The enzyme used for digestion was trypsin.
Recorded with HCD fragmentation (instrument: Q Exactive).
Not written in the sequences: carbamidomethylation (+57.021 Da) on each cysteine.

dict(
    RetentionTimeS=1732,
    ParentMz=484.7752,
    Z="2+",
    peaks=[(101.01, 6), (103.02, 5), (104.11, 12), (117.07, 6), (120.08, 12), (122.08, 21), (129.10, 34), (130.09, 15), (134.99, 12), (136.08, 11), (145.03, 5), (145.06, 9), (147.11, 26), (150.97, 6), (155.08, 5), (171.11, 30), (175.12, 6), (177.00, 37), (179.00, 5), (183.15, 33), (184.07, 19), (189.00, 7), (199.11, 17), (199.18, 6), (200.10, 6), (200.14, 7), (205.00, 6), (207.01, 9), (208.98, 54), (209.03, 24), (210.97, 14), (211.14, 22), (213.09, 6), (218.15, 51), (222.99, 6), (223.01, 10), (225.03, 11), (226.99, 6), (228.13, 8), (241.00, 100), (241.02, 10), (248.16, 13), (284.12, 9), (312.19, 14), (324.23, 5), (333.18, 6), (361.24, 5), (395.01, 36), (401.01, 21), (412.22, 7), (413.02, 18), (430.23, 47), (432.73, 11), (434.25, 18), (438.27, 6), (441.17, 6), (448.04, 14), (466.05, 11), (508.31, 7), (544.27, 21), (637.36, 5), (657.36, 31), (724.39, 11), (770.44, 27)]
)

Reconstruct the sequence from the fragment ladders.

The precursor appears at m/z 484.7752 with charge 2+; its neutral mass is 967.536 Da.

y series read C-terminus first; origin at water plus a proton (19.018):
y1 147.11: +128.09 = K
y2 218.15: +71.04 = A
y3 333.18: +115.03 = D
y4 430.23: +97.05 = P
y5 544.27: +114.04 = N
y6 657.36: +113.09 = L/I
y7 770.44: +113.08 = L/I
The gap from the last y ion to the whole peptide (MH+) is 198.10, which corresponds to possibly P + T (order not shown)

Take a proton (1.007) as the start and read the b series from the N-terminus:
b2 199.11: +198.10 = possibly P + T (order not shown)
b3 312.19: +113.08 = L/I

Result: <gap 198.10>LLNPDAK, incomplete where a mass is shown. I and L are not distinguished.

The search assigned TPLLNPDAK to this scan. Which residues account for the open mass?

198.10: TP, 198.100 by calculation
The whole peptide comes to 967.534 Da, against 967.536 measured.

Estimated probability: 0.99
Identified fragments: 147.11 [y1 +K] | 218.15 [y2 +A] | 333.18 [y3 +D] | 430.23 [y4 +P] | 544.27 [y5 +N] | 657.36 [y6 +L] | 770.44 [y7 +L] | 434.25 [y8(2+) +P] | 199.11 [b2 +TP] | 312.19 [b3 +L] | 129.10 [y1-H2O] | 130.09 [y1-NH3] | 200.14 [y2-H2O] | 412.22 [y4-H2O] | 171.11 [a2] | 284.12 [internal PDA] | 324.23 [internal PLL] | 438.27 [internal PLLN]
Probably co-isolated: SGTSEFLTK (2+), giving 145.06 [b2] | 248.16 [y2] | 361.24 [y3] | 508.31 [y4] | 637.36 [y5] | 724.39 [y6]